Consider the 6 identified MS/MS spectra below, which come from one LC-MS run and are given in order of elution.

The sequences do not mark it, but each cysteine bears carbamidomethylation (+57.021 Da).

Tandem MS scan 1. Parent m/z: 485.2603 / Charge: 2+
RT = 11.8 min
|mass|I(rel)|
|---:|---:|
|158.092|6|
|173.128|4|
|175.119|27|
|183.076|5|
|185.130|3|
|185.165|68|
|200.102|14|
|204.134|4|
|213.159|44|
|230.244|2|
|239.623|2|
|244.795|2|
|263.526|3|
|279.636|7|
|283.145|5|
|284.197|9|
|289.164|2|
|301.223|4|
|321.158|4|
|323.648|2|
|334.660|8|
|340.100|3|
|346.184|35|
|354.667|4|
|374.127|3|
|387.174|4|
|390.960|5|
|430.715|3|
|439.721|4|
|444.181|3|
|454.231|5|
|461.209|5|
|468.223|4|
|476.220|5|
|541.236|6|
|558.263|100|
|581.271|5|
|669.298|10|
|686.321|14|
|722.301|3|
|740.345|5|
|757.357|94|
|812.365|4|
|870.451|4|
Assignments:
y1 +R: 175.119
y2 +N: 289.164
y3 +G: 346.184
y4 +D: 461.209
y5 +P: 558.263
y5^2: 279.636
y6 +Q: 686.321
y7 +A: 757.357
y8 +I: 870.451
b2 +VI: 213.159
b3 +A: 284.197
y1-17: 158.092
y4-17: 444.181
y5-17: 541.236
y6-17: 669.298
y6-18^2: 334.660
a2: 185.165
int. IA: 185.130
int. AQ: 200.102
Proposed peptide: VIAQPDGNR 99%

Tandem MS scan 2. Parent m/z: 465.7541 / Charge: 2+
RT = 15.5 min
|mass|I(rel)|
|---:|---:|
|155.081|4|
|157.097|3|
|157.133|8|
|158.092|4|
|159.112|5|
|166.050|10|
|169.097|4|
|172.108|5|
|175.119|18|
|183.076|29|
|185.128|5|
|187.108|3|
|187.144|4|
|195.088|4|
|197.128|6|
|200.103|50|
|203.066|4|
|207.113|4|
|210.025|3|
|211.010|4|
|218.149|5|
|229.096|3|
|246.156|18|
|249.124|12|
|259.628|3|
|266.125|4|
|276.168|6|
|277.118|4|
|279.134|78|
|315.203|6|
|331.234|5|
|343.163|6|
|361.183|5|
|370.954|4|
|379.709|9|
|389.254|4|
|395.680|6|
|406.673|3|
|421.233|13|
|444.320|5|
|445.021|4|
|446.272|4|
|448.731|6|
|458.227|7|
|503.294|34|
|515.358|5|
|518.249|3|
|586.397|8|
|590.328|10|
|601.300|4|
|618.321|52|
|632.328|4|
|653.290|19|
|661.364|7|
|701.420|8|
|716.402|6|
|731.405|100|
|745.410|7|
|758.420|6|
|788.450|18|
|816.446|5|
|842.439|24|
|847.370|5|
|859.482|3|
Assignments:
y1 +R: 175.119
y2 +T: 276.168
y3 +L: 389.254
y4 +N: 503.294
y6 +VE: 731.405
b2 +AQ: 200.103
y1-17: 158.092
y7-17: 842.439
y7-18^2: 421.233
b2-17: 183.076
a2: 172.108
int. VEN: 343.163
int. ENLT: 458.227
Proposed peptide: AQVENLTR 99%

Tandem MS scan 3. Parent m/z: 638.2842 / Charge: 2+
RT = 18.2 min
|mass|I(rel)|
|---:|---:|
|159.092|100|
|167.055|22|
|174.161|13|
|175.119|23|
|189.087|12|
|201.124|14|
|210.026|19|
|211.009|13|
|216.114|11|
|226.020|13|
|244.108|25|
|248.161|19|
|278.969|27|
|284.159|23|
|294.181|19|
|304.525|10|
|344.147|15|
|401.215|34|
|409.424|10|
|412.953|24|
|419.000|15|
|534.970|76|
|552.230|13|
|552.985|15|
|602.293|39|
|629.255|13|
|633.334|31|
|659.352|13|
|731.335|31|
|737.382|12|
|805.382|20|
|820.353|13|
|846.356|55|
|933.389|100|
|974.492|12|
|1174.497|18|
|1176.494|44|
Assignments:
y1 +R: 175.119
y3 +PE: 401.215
y5 +SN: 602.293
y6 +E: 731.335
y7 +D: 846.356
y8 +S: 933.389
y10 +GW: 1176.494
int. GW-28: 216.114
int. GW: 244.108
Imm-W: 159.092
Proposed peptide: VGWSDESNPER 99%

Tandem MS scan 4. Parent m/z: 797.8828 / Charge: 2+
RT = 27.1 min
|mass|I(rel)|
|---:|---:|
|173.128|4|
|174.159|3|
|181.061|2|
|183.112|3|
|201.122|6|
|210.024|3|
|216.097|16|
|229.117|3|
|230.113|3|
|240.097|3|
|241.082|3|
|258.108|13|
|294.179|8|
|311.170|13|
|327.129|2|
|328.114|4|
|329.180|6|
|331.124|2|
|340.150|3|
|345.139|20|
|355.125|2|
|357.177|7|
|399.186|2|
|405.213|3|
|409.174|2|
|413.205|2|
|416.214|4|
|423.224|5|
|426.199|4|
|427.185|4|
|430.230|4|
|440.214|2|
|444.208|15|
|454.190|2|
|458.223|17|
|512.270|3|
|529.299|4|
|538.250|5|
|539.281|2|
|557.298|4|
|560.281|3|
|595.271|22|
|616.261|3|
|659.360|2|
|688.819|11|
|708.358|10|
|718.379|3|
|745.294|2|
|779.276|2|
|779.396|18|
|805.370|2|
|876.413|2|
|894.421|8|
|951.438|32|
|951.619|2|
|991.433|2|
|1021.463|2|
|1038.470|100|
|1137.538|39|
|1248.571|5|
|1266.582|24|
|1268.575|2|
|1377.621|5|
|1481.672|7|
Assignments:
y2 +FK: 294.179
y3 +E: 423.224
y4 +D: 538.250
y5 +G: 595.271
y6 +L: 708.358
y7 +A: 779.396
y8 +D: 894.421
y9 +G: 951.438
y10 +S: 1038.470
y11 +V: 1137.538
y12 +E: 1266.582
y14 +SQ: 1481.672
b2 +IS: 201.122
b3 +Q: 329.180
b4 +E: 458.223
b5 +V: 557.298
y3-18: 405.213
y8-18: 876.413
y12-18: 1248.571
y13-17: 1377.621
y13-18^2: 688.819
b2-18: 183.112
b3-18: 311.170
b4-18: 440.214
b5-18: 539.281
a2: 173.128
a4: 430.230
a5: 529.299
int. SQ: 216.097
int. EV: 229.117
int. QE-28: 230.113
int. QE-18: 240.097
int. QE: 258.108
int. SQE-18: 327.129
int. SGDA: 331.124
int. SQE: 345.139
int. QEV: 357.177
int. SQEV: 444.208
Proposed peptide: ISQEVSGDALGDEFK 99%

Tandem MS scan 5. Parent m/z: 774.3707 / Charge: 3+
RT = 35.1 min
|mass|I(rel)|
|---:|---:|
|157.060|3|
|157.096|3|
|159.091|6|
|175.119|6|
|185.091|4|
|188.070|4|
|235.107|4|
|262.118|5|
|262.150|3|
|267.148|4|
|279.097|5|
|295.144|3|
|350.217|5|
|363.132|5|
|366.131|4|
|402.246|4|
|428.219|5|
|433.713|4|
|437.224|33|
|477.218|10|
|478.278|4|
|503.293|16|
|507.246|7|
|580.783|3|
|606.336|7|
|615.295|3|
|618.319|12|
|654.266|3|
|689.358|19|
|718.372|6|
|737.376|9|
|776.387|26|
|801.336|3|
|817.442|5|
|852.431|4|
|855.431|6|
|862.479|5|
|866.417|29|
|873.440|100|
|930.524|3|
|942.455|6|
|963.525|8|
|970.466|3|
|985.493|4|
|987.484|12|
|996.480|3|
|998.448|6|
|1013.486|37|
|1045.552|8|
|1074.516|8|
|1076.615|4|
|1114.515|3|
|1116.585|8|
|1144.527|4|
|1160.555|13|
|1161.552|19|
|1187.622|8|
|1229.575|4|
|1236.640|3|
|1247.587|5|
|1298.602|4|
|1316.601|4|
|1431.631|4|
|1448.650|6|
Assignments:
y1 +R: 175.119
y3 +LN: 402.246
y4 +T: 503.293
y5 +D: 618.319
y6 +A: 689.358
y7 +S: 776.387
y8 +P: 873.440
y8^2: 437.224
y9 +N: 987.484
y10 +S: 1074.516
y11 +S: 1161.552
b3 +VLH: 350.217
b4 +Q: 478.278
b5 +Q: 606.336
b6 +M: 737.376
b7 +E: 866.417
b7^2: 433.713
b8 +F: 1013.486
b8^2: 507.246
b9 +F: 1160.555
b9^2: 580.783
b10 +S: 1247.587
b12 +SN: 1448.650
y8-18: 855.431
y8-18^2: 428.219
y9-17: 970.466
y11-17: 1144.527
b10-18: 1229.575
b10-18^2: 615.295
b11-18: 1316.601
b12-17: 1431.631
a8: 985.493
int. PS-28: 157.096
int. PS: 185.091
int. FS: 235.107
int. FF-28: 267.148
int. FF: 295.144
Proposed peptide: VLHQQMEFFSSNPSADTLNR 99%

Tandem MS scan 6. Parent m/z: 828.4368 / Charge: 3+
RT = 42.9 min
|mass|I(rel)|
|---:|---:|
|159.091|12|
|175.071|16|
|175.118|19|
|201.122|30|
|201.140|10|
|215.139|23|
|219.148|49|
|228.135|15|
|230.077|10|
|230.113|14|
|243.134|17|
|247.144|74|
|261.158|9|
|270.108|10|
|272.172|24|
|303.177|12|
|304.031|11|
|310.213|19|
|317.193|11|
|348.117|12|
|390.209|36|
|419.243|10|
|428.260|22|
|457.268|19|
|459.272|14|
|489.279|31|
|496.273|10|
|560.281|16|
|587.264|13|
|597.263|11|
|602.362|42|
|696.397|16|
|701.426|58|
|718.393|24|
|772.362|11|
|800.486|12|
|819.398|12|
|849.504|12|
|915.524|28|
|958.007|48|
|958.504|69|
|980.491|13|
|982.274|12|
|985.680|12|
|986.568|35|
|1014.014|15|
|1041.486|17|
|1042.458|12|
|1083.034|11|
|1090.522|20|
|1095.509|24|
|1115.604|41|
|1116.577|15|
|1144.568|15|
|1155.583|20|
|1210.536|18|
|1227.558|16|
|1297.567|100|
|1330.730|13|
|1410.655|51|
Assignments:
y1 +R: 175.118
y3 +AG: 303.177
y4 +S: 390.209
y5 +V: 489.279
y6 +L: 602.362
y7 +V: 701.426
y8 +V: 800.486
y9 +D: 915.524
y10 +A: 986.568
y11 +E: 1115.604
y21^2: 1014.014
b2 +LT: 215.139
b4 +LE: 457.268
b7 +PAA: 696.397
b3-18: 310.213
int. GGD: 230.077
Proposed peptide: LTLEPAAGGDQTTLEADVVLVSAGR 99%

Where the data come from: The biological material was derived from Nicotiana benthamiana. Sample details: material: leaf; treatment: biotin labelling; time: 30 min; extract: streptavidin enrichment of biotinylated proteins. Peptides were generated by digestion with trypsin. Instrument and fragmentation method: Q Exactive, HCD.